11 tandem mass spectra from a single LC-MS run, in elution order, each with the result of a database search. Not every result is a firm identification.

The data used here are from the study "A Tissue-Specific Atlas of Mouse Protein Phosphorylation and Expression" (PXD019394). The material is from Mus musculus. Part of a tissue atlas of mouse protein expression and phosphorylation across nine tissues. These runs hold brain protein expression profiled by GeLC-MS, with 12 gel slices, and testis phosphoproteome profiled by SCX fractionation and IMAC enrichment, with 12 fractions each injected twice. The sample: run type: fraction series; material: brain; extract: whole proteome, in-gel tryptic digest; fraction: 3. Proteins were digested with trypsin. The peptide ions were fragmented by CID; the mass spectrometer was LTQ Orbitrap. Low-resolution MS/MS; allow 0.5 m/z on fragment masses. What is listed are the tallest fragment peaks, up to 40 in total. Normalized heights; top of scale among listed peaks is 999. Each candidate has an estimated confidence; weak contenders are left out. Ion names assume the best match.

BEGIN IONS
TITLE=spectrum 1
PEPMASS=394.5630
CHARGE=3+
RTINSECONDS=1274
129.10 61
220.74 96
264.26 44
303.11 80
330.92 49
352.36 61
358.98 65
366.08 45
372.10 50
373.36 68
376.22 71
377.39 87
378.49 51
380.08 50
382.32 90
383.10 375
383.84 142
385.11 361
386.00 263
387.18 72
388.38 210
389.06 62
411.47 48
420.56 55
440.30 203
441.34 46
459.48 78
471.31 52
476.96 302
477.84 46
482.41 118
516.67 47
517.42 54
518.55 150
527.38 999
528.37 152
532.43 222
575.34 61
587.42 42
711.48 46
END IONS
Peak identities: 303.11 y2 +QR, 220.74 y3++ +H, 711.48 y6 +ASL, 476.96 y8++ +LQ, 527.38 y9++ +T, 471.31 b4, 518.55 y9-H2O++, 440.30 y3 or b8++
Peptide: KTLQASLHQR [0.99]
Chemical formula: C50H88N18O15; Intensity explained: 37%; Organism: Mus musculus; Neutral mass: 1180.667 Da

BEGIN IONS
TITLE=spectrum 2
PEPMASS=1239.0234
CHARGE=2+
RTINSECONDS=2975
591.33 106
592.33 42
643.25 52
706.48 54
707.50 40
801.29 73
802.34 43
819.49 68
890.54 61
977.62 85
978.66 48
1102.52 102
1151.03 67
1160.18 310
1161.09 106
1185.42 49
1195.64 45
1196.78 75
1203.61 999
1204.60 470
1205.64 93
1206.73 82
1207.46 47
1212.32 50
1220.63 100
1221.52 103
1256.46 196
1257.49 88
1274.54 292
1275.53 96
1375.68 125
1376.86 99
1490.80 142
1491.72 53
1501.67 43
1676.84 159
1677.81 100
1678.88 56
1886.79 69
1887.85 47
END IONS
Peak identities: 591.33 y5, 706.48 y6 +D, 819.49 y7 +L, 890.54 y8 +A, 977.62 y9 +S, 1203.61 y11 +PE, 1375.68 y13 +TA, 1490.80 y14 +D, 1676.84 y16 +GE, 1160.18 y22++, 801.29 b8, 1102.52 b11 +GED, 1274.54 b13 +TA, 1886.79 b19, 1151.03 y22-H2O++, 1185.42 b12-H2O, 1256.46 b13-H2O, 592.33 y5 M+1, 802.34 b8 M+1, 978.66 y9 M+1, 1204.60 y11 M+1, 1257.49 b13-H2O M+1, 1275.53 b13 M+1, 1376.86 y13 M+1, 1491.72 y14 M+1, 1677.81 y16 M+1, 1887.85 b19 M+1
Peptide: TGPGEDEDGEDTAPESALDTSLDR [0.90]
Chemical formula: C98H153N27O48; Intensity explained: 82%; Organism: Mus musculus; Neutral mass: 2476.032 Da

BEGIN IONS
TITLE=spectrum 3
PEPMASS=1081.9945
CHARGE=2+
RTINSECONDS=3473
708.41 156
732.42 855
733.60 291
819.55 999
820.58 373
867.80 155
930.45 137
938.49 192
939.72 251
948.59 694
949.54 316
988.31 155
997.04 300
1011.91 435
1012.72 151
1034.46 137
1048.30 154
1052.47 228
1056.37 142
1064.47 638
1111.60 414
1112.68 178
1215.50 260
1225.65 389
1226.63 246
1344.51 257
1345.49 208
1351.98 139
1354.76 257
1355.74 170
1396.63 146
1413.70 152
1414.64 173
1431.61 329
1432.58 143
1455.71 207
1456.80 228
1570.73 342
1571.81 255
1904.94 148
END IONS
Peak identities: 732.42 y6, 819.55 y7 +S, 948.59 y8 +E, 1111.60 y9 +Y, 1225.65 y10 +N, 1354.76 y11 +E, 1455.71 y12 +T, 1570.73 y13 +D, 939.72 y16++ +SGY, 997.04 y17++ +D, 708.41 b7, 938.49 b9 +TE, 1052.47 b10 +N, 1215.50 b11 +Y, 1344.51 b12 +E, 1431.61 b13 +S, 1034.46 b10-H2O, 1414.64 b13-NH3, 930.45 y8-H2O or y16-H2O++, 733.60 y6 M+1, 820.58 y7 M+1, 949.54 y8 M+1, 1112.68 y9 M+1, 1226.63 y10 M+1, 1345.49 b12 M+1, 1355.74 y11 M+1, 1432.58 b13 M+1, 1456.80 y12 M+1, 1571.81 y13 M+1
Peptide: AVDSGYDTENYESPEFVLK [0.99]
Chemical formula: C96H139N21O36; Intensity explained: 79%; Organism: Mus musculus; Neutral mass: 2161.974 Da

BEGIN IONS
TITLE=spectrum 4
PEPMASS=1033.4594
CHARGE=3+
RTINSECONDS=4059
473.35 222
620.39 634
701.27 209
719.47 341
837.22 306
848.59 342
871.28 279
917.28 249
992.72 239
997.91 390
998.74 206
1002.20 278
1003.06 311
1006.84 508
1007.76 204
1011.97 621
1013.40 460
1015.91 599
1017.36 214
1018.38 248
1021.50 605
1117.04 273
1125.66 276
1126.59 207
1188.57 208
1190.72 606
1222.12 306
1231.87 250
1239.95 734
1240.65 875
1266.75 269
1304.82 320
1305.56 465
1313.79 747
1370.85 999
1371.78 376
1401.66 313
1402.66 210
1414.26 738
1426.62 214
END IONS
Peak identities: 473.35 y4, 620.39 y5 +F, 719.47 y6 +V, 848.59 y7 +E, 1266.75 y11, 1426.62 y12 +C[+57.0215], 1013.40 y18++, 1188.57 b10, 1401.66 b12 +NV, 837.22 b15++ +AEA, 917.28 b16++ +C[+57.0215], 1190.72 b21++, 1239.95 b22++ +V, 1313.79 b23++ +F, 1370.85 b24++ +N, 1414.26 b25++ +S, 871.28 y23-H2O+++, 1002.20 b18-H2O++, 1117.04 b20-H2O++, 1304.82 b23-H2O++, 701.27 b12++ or y6-H2O, 1402.66 b12 M+1
Peptide: NIIEATHMYDNVAEAC[+57.0215]STTEEVFNSPR [0.90]
Chemical formula: C130H200N36O48S2; Intensity explained: 56%; Organism: Mus musculus; Neutral mass: 3097.356 Da

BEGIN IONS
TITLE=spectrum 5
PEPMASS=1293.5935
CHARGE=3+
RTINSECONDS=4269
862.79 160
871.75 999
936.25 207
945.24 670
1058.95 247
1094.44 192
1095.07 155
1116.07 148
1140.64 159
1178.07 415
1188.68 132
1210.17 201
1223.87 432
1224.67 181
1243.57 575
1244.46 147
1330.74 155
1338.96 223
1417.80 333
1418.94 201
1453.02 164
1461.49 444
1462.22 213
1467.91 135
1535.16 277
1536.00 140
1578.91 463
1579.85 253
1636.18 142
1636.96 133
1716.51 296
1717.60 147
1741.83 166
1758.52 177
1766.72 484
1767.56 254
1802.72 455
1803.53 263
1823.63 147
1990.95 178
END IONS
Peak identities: 1188.68 y10, 1741.83 y15, 871.75 y15++, 945.24 y16++ +F, 1058.95 y18++ +NI, 1094.44 y19++ +A, 1223.87 y22++ +STA, 1338.96 y24++ +TE, 1417.80 y26++ +SA, 1461.49 y27++ +S, 1535.16 y28++ +F, 1636.18 y30++ +DS, 1766.72 y32++ +TC[+57.0215], 1178.07 y32+++, 1990.95 b19, 1802.72 b33++
Peptide: AYITC[+57.0215]DSFSSATESTAANIFPVLEDHTSENKTDEK [0.90]
Chemical formula: C165H252N42O64S; Intensity explained: 53%; Organism: Mus musculus; Neutral mass: 3877.759 Da

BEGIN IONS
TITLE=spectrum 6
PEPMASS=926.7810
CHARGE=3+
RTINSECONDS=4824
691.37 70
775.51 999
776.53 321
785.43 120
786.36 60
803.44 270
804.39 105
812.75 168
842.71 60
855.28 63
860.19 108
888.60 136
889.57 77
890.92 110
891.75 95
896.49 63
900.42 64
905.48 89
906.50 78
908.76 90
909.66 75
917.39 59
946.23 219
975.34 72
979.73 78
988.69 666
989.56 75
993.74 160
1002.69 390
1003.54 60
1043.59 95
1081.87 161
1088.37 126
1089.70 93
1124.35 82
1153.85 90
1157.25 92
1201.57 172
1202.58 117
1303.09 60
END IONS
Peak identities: 775.51 y6, 888.60 y7 +I, 988.69 y17++, 1081.87 y18++ +W, 1153.85 y20++ +GS, 803.44 b7, 900.42 b8 +P, 946.23 b17++, 1002.69 b18++ +I, 979.73 y17-H2O++, 785.43 b7-H2O, 993.74 b18-H2O++, 776.53 y6 M+1, 804.39 b7 M+1
Peptide: AC[+57.0215]QLGSWPTDDLTGC[+57.0215]DLIPVQYLR [0.90]
Chemical formula: C121H188N32O39S2; Intensity explained: 62%; Organism: Mus musculus; Neutral mass: 2777.321 Da

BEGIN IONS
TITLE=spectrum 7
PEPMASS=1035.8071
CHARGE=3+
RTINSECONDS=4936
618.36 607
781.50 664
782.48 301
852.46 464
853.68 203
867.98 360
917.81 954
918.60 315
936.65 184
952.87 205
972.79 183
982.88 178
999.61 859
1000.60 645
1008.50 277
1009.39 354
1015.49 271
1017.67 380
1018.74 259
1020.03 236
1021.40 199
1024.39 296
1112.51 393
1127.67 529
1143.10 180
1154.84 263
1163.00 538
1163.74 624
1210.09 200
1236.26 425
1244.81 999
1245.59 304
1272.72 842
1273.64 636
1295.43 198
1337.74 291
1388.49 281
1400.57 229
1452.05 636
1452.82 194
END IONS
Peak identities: 618.36 y7, 781.50 y8 +Y, 852.46 y9 +A, 999.61 y10 +F, 1112.51 y11 +I, 1272.72 y12 +C[+57.0215], 1400.57 b12, 867.98 b15++ +GYN, 1127.67 b19++, 1163.00 b20++ +A, 1244.81 b21++ +Y, 1452.05 b26++, 917.81 b16++ or y17++, 782.48 y8 M+1, 1000.60 y10 M+1, 1273.64 y12 M+1
Peptide: DIGEEMLQHAFEGYNVC[+57.0215]IFAYGQTGAGK [0.90]
Chemical formula: C137H201N35O44S2; Intensity explained: 60%; Organism: Mus musculus; Neutral mass: 3104.399 Da

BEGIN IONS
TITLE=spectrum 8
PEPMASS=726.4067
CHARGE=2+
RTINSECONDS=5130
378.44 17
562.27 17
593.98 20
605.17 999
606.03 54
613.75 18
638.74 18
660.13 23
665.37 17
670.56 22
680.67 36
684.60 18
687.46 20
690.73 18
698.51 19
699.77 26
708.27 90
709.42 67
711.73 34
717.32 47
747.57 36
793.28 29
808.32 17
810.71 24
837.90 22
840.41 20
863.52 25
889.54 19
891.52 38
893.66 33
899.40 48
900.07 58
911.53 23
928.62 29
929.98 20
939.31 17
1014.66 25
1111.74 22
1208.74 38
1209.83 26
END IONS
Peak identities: 1014.66 y9, 1111.74 y10 +P, 1208.74 y11 +P, 605.17 y11++, 1209.83 y11 M+1
Peptide: GWPPLAWLVIDGK [0.75]
Neutral mass: 1450.799 Da

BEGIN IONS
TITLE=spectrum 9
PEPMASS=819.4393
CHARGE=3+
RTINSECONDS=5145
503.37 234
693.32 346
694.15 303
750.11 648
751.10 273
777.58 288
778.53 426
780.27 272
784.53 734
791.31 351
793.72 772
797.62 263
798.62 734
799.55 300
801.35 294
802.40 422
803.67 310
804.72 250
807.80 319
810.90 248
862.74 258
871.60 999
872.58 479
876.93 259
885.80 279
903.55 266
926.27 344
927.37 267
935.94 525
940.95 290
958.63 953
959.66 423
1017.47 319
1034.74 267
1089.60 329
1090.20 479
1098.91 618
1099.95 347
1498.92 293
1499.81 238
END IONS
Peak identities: 1098.91 y19++, 797.62 y14-H2O++, 926.27 b16-H2O++, 693.32 y12++ or b12++, 750.11 y13++ or b13++, 958.63 y8 or b8, 1498.92 y13 or b13
Peptide: LM[+15.9949]EQLVDILDAQLQELKPSEK [0.60]
Neutral mass: 2455.296 Da

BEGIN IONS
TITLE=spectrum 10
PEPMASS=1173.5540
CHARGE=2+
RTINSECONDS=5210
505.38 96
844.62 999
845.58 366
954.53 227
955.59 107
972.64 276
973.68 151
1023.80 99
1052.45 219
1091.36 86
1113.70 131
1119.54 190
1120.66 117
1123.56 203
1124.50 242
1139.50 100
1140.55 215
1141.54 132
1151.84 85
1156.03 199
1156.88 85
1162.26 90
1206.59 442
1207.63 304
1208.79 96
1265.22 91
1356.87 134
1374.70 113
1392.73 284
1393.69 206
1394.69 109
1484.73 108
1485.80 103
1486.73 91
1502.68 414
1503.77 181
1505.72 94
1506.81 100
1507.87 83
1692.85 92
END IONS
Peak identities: 505.38 y4, 844.62 y7 +PEL, 972.64 y8 +Q, 1119.54 y9 +F, 1206.59 y10 +S, 1392.73 y11 +W, 1505.72 y12 +L, 1023.80 y16++, 954.53 b8, 1140.55 b9 +W, 1374.70 b11 +SF, 1502.68 b12 +Q, 1123.56 b9-NH3, 1484.73 b12-H2O, 845.58 y7 M+1, 955.59 b8 M+1, 973.68 y8 M+1, 1120.66 y9 M+1, 1141.54 b9 M+1, 1207.63 y10 M+1, 1393.69 y11 M+1, 1485.80 b12-H2O M+1, 1503.77 b12 M+1, 1506.81 y12 M+1
Peptide: DQGPEQWLWSFQPELGC[+57.0215]LR [0.99]
Chemical formula: C106H152N28O31S; Intensity explained: 74%; Organism: Mus musculus; Neutral mass: 2345.093 Da

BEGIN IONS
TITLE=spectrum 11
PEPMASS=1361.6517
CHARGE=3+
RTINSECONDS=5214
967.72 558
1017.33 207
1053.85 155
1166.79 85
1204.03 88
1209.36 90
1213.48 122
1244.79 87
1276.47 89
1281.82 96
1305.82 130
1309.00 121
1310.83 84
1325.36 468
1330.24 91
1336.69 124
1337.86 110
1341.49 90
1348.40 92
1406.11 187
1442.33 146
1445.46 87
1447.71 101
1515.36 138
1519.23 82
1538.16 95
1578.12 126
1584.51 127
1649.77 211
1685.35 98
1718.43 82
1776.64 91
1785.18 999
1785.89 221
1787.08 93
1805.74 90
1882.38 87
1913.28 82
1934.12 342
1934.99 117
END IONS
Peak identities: 1053.85 y9, 1166.79 y10 +I, 1281.82 y11 +D, 1934.12 y18, 967.72 y18++, 1578.12 y30++, 1785.18 y34++, 1209.36 b24++, 1017.33 y19++ or b20-H2O++, 1934.99 y18 M+1
Peptide: EQGTVPGFIGFGTSHSDLGYVPAVQGAEDIDSLVDSDFR [0.90]
Chemical formula: C180H268N46O63; Intensity explained: 43%; Organism: Mus musculus; Neutral mass: 4081.933 Da